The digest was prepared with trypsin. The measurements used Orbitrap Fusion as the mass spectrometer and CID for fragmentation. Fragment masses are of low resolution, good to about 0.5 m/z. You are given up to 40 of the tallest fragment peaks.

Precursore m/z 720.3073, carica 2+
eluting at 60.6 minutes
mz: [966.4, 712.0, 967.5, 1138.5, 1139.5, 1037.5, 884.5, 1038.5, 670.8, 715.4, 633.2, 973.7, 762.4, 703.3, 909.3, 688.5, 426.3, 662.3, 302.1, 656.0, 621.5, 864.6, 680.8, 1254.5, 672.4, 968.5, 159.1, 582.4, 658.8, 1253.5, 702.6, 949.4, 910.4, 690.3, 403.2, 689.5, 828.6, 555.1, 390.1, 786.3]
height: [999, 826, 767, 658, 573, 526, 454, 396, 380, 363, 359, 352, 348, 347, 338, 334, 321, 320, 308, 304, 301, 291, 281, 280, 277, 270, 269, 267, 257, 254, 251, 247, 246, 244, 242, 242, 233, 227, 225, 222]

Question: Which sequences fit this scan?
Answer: WDTAGFENEDQK (firm)

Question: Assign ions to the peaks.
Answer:
y8	966.4
y8 iso1	967.5
y10	1138.5
y10 iso1	1139.5
y9	1037.5
y9 iso1	1038.5
y5	633.2
y6	762.4
y7	909.3
b2	302.1
y11	1253.5
y8-NH3	949.4
y7 iso1	910.4
b3	403.2
y3	390.1

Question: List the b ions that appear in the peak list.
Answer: b2 and b3.